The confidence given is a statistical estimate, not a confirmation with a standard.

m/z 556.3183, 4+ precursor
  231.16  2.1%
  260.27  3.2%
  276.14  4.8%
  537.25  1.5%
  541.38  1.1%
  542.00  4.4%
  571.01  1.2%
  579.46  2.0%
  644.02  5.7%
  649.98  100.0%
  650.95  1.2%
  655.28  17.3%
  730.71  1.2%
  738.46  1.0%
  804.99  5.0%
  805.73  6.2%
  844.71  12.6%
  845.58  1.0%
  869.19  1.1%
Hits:
1. FKPIKPLGSGDTGSVHLVELK, very likely
Modifications: none
Elemental formula: C102H168N26O29
Theoretical neutral mass: 2221.2471 Da
Share of listed intensity explained: 78%
Observed mass: 2221.244 Da
Residues whose order the peaks leave open: F1-K2, P3-K5, P6-D11, T12-E19, L20-K21
Peak annotations:
  260.27 y2
  276.14 b2
  542.00 y10++
  649.98 b13++ or y19+++
  655.28 b19+++
  804.99 y16++

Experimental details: Source species: Arabidopsis thaliana. Recorded for this sample: material: recombinant phototropin2 protein. Enzymatic digestion was performed using trypsin. The spectra come from LTQ Orbitrap, and fragmentation was by CID. Fragment tolerance: 0.5 m/z.